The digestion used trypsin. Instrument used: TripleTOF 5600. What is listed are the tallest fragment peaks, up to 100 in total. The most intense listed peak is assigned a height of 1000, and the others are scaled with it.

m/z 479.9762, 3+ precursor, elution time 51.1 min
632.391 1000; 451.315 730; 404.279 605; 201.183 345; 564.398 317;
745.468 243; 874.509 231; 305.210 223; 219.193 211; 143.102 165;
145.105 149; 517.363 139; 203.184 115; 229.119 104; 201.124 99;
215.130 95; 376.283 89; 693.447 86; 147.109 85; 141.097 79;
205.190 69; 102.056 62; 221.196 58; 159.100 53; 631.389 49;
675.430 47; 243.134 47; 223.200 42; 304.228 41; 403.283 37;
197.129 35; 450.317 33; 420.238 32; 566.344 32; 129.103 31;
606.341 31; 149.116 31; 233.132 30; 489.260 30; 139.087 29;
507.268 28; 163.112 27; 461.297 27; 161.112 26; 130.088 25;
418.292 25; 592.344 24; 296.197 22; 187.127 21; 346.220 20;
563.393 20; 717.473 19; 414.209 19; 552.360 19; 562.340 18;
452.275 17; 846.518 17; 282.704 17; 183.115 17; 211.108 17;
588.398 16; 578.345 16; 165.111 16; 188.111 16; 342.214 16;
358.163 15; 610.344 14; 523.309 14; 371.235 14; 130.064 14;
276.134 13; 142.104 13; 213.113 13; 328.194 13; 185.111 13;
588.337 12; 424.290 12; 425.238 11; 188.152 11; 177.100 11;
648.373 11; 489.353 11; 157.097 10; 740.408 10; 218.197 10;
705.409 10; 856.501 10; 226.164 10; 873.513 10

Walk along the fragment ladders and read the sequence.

Precursor m/z 479.9762, charge 3+, neutral mass 1436.907 Da.

From a start of water plus a proton (19.018), the y ions read from the C-terminal end:
y1 451.315: +432.297 = K(+304.21)
y2 564.398: +113.083 = L/I
y3 693.447: +129.049 = E
The whole peptide (MH+) lies 744.47 above the last y ion, matching a gap of unknown composition

Take a proton (1.007) as the start and read the b series from the N-terminus:
b1 404.279: +403.272 = V with the terminal +304.21
b2 517.363: +113.084 = L/I
b3 632.391: +115.028 = D
b4 745.468: +113.077 = L/I
b5 874.509: +129.041 = E
MH+ - H2O - last b ion: 545.39 = possibly K(+304.21) + L/I

It matches (itraq8)-VLDLELK(itraq8), which is 1436.906 Da by calculation. The ladders do not distinguish L from I.

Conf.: probable
Interpreted peaks: {"451.315": "y1+", "226.164": "y1++", "564.398": "y2+", "282.704": "y2++", "693.447": "y3+", "404.279": "b1+", "517.363": "b2+", "632.391": "b3+", "745.468": "b4+", "874.509": "b5+", "675.430": "y3-H2O+", "452.275": "y5-H2O++", "856.501": "b5-H2O+", "376.283": "a1+", "846.518": "a5+", "201.124": "internal LD-CO", "229.119": "internal LD", "243.134": "internal LE", "102.056": "imm E", "305.210": "intact tag"}